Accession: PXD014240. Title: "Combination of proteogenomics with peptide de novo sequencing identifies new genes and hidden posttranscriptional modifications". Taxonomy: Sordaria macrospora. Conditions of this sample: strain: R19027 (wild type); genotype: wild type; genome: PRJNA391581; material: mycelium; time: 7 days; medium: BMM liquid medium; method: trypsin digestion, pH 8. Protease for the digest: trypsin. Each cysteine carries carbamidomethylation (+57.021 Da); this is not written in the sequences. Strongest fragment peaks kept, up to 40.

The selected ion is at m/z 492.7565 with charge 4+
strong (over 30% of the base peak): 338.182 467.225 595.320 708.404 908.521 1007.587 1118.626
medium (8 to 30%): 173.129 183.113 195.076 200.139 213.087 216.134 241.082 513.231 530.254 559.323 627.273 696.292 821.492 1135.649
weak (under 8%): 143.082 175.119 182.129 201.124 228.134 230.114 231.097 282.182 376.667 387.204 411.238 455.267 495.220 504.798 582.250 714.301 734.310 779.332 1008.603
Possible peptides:
- EESKGNSTQVSLIKEYR 99%
Modified residues: none; Theoretical neutral mass: 1966.9960 Da; Mass error: +0.5 ppm; Matched intensity: 83%; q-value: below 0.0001; Taxon: Sordaria macrospora
Identified fragments:
* 173.129 = int SL-CO
* 175.119 = y1
* 183.113 = int SL-H2O
* 200.139 = int QV-CO
* 201.124 = int SL
* 216.134 = int SK
* 228.134 = int QV
* 230.114 = int TQ
* 231.097 = a2
* 241.082 = b2-H2O
* 338.182 = y2
* 467.225 = y3
* 513.231 = b5-H2O
* 559.323 = y9-H2O(2+)
* 595.320 = y4
* 627.273 = b6-H2O
* 708.404 = y5
* 714.301 = b7-H2O
* 821.492 = y6
* 908.521 = y7
* 1007.587 = y8
* 1118.626 = y9-NH3
* 1135.649 = y9